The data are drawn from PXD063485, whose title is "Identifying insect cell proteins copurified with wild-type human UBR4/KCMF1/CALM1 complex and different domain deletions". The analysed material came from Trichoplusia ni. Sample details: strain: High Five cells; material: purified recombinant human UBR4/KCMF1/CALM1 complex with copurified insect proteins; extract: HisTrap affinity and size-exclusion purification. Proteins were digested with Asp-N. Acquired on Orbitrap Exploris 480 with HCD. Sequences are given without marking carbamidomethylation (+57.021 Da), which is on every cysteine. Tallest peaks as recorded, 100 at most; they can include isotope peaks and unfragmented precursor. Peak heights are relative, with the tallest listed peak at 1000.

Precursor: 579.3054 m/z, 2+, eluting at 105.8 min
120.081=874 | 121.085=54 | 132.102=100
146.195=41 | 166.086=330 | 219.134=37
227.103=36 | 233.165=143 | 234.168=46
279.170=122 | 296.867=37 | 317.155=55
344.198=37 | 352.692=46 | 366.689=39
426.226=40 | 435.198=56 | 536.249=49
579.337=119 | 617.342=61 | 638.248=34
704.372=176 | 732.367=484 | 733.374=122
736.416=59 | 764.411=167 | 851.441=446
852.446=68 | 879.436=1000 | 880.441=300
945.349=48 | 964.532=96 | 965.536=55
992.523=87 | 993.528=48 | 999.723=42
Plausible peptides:
#1 DYRTPVFIF (99%)
Modifications: none
Chemical formula: C57H80N12O14
Error: +3.9 ppm
Explained intensity: 81%
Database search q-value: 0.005
Protein match: Protein purity of essence (LOC113494523, A0A7E5VK81)
Location: 4396-4404
Organism: Trichoplusia ni
Precursor neutral mass: 1156.596 Da
Termini: one end was not made by the enzyme
Fragment ions:
879.436 b7
120.081 immonium F
732.367 b6
851.441 a7
166.086 y1
880.441 b7 13C
704.372 a6
279.170 y2
733.374 b6 13C
964.532 a8
992.523 b8
852.446 a7 13C
435.198 b3
965.536 a8 13C
317.155 b5++
121.085 immonium F 13C
536.249 b4
993.528 b8 13C
366.689 b6++
344.198 int PVF